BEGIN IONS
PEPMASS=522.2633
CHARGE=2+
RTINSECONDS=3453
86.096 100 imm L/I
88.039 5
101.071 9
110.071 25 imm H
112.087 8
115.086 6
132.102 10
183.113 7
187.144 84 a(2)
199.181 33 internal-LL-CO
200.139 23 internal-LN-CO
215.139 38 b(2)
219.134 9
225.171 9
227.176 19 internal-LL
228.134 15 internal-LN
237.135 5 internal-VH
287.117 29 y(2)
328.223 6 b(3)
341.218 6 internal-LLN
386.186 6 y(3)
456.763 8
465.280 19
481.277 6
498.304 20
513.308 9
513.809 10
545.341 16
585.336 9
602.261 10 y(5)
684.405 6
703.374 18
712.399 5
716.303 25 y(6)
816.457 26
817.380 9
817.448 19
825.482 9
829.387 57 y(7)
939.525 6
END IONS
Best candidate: TLLNSEVHM, high
Modified residues: none | Molecular formula: C44H74N12O15S | Precursor error: +0.3 ppm | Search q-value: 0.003 | Species: Homo sapiens | Residues the ladder does not order: T1-L2, S5-E6, H8-M9
Likely interfering peptide: RLLDSVRAI [z=2] - y(1) 132.10, b(4) 498.30, y(5) 545.34, b(5) 585.34, b(6) 684.41

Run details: The sample was prepared from Homo sapiens. Conditions of this sample: run type: fraction series; strain: SK-N-MC expressing HLA-A*02:01; material: cells; health: Ewing sarcoma; treatment: interferon gamma; dose: 100 IU/mL; time: 24 h; extract: HLA class I peptides (bb7.2 immunoprecipitation); fraction: 10. Prep note: protease digestion skipped. Fragmentation: HCD; instrument: Orbitrap Fusion.